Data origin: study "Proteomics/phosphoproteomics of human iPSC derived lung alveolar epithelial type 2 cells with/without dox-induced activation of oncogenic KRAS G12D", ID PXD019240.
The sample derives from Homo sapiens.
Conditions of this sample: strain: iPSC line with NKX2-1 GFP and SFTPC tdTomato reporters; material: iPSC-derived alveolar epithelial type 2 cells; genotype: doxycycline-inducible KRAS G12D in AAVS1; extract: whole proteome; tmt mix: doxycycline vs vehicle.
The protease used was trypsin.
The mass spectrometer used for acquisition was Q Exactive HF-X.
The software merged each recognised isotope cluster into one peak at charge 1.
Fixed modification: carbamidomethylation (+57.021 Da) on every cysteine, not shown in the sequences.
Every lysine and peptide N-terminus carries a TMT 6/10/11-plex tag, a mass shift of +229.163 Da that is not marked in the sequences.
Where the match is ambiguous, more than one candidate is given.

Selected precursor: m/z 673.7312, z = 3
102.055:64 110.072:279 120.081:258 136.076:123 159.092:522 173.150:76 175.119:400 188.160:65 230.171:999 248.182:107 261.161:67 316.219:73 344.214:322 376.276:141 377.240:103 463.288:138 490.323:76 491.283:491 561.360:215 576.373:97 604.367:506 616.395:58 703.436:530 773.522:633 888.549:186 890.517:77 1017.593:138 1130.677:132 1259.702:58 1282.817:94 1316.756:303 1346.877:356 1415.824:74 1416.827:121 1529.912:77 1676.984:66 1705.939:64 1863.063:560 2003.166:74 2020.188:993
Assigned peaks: {"175.119": "y(1) +R", "773.522": "y(4) +QKI", "888.549": "y(5) +D", "1017.593": "y(6) +E", "1130.677": "y(7) +L", "1316.756": "y(8) +W", "1415.824": "y(9) +V", "344.214": "b(1) +N", "491.283": "b(2) +F", "604.367": "b(3) +I", "703.436": "b(4) +V", "316.219": "a(1)", "463.288": "a(2)", "576.373": "a(3)", "261.161": "internal FI", "102.055": "imm(E)", "120.081": "imm(F)", "159.092": "imm(W)", "230.171": "tag ion", "1416.827": "y(9)+i"}
Candidate: NFIVWLEDQKIR (almost certain, 99%)
Error: -0.1 ppm
Intensity explained: 62%
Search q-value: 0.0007
Measured neutral mass: 2018.172 Da